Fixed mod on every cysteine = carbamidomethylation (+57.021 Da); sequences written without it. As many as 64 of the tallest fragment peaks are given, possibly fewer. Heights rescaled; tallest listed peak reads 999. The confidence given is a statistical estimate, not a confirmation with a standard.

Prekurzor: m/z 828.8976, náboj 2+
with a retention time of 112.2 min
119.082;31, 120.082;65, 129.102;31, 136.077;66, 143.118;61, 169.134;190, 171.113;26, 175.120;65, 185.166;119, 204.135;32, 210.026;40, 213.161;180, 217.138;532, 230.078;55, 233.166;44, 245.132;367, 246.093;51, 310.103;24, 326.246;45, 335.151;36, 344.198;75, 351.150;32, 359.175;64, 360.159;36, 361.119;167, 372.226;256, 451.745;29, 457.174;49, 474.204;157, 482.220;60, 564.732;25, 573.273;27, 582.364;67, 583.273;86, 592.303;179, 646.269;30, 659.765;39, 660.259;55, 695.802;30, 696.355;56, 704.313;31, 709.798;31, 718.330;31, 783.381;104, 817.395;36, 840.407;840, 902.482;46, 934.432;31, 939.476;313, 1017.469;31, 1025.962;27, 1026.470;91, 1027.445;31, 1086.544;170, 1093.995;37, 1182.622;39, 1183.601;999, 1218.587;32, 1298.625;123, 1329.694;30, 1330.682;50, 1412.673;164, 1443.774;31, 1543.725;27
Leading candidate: IMNDPFVGSLTFCR
Est. probability: 99%
Elemental formula: C73H113N19O21S2
Theoretical neutral mass: 1655.7800 Da
Bond coverage: 12 of 13
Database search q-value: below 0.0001
Precursor neutral mass: 1655.781 Da
Fragment assignments: 1183.601 y10 | 840.407 y7 | 217.138 a2 | 245.132 b2 | 939.476 y8 | 592.303 y10++ | 1086.544 y9 | 361.119 MND internal | 1412.673 y12 | 474.204 b4 | 1298.625 y11 | 783.381 y6 | 583.273 y4 | 344.198 PFV internal | 175.120 y1 | 120.082 imm F | 359.175 b3 | 482.220 y3 | 696.355 y5 | 230.078 ND internal | 246.093 MN internal | 457.174 b4-NH3 | 360.159 DPF internal | 817.395 b7 | 335.151 y2 | 718.330 b6

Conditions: Digest: trypsin. Spectra from Q Exactive.